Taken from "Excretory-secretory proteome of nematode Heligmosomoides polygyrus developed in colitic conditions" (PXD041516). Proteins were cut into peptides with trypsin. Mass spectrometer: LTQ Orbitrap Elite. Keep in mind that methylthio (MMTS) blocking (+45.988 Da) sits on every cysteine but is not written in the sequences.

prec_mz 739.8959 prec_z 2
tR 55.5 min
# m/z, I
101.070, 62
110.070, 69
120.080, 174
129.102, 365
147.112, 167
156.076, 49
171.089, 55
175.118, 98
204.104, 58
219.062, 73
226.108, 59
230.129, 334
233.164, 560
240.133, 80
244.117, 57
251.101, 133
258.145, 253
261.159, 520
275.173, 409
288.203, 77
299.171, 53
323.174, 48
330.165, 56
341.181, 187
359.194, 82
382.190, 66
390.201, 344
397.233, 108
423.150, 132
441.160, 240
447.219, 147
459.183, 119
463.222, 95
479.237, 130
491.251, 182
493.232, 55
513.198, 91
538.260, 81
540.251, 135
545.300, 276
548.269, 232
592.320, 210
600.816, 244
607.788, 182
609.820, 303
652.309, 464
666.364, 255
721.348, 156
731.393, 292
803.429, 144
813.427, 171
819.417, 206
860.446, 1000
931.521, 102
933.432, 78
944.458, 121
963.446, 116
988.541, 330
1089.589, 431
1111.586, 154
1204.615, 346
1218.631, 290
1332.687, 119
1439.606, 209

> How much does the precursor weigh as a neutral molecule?
Result 1477.777 Da; calc: (m/z − 1.00728) × 2.

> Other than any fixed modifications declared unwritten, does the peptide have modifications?
None to report.

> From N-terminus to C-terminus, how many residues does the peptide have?
It contains 14 residues.

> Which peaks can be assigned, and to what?
147.11 y1; 275.17 y2; 447.22 y4; 548.27 y5; 803.43 y8; 860.45 y9; 988.54 y10; 1218.63 y12; 609.82 y12^2; 666.36 y13^2; 261.16 b2; 390.20 b3; 491.25 b4; 931.52 b9; 1089.59 b11; 545.30 b11^2; 1204.62 b12; 1332.69 b13; 129.10 y1-H2O; 258.15 y2-NH3; 600.82 y12-H2O^2; 233.16 a2; 341.18 int. ETK-H2O; 359.19 int. ETK; 101.07 imm Q; 120.08 imm F

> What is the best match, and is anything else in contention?
FLETKGAALTGDQK (99%)

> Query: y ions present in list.
y1, y2, y4, y5, y8, y9, y10, y12 and y13.

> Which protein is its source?
GLOBIN domain-containing protein (HPBE_LOCUS21819, A0A183GH14), residues 140 to 153.

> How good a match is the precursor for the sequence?
Calculated m/z: 739.8961; error: -0.3 ppm.

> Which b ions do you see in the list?
b2, b3, b4, b9, b11, b12 and b13.